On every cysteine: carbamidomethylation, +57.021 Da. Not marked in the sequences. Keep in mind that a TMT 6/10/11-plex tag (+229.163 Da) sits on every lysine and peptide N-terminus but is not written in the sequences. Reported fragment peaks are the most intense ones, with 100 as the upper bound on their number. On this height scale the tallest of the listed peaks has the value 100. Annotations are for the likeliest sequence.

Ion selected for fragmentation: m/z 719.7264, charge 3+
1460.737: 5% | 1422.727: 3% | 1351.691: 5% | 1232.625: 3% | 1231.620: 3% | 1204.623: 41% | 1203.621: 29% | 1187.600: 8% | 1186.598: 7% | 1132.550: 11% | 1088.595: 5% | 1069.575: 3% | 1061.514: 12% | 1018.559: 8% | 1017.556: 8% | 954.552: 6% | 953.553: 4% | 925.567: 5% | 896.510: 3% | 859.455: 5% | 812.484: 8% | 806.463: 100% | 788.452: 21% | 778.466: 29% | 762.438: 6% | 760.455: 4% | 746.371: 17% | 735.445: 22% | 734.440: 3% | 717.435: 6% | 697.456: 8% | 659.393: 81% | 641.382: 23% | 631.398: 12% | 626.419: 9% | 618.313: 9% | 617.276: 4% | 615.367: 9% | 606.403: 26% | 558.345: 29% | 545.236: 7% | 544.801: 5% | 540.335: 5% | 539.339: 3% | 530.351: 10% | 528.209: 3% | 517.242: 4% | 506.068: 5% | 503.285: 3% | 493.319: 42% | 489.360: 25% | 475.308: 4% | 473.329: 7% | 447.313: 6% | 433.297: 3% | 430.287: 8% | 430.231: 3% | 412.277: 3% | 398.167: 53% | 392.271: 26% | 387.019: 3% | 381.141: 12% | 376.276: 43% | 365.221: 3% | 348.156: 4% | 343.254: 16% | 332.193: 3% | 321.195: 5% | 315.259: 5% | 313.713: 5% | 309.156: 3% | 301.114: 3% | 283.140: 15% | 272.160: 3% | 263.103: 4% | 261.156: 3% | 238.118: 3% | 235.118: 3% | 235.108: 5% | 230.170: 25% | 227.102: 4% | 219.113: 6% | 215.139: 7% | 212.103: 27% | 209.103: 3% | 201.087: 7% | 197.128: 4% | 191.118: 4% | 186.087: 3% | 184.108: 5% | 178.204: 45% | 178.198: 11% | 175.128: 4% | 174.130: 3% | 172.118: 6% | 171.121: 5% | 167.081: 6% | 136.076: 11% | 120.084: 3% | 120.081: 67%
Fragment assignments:
m/z 376.276: y1 +K
m/z 489.360: y2 +L
m/z 626.419: y3 +H
m/z 313.713: y3 2+
m/z 697.456: y4 +A
m/z 812.484: y5 +D
m/z 925.567: y6 +L
m/z 343.254: b1 +I
m/z 503.285: b2 +C
m/z 618.313: b3 +D
m/z 746.371: b4 +Q
m/z 859.455: b5 +I
m/z 1061.514: b7 +SD
m/z 1132.550: b8 +A
m/z 1231.620: b9 +V
m/z 539.339: y8-H2O 2+
m/z 315.259: a1
m/z 1203.621: a9
m/z 230.170: tag ion
m/z 1204.623: a9 13C
m/z 1232.625: b9 13C
Peptide candidates: {"ICDQISDAVLDAHLK via the M+1 peak": "75%", "none of these": "25%"}
Measured neutral mass: 2156.157 Da (M+1 peak)

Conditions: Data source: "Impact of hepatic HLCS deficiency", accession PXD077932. Organism: Mus musculus. Recorded for this sample: run type: fraction series; material: liver; genotype: Hlcs floxed; time: 24 h fasted; tmt mix: eGFP-injected control and iCre-injected Hlcs liver knockout; fraction: 3. The digestion used trypsin. Data were collected with HCD fragmentation on Orbitrap Fusion Lumos.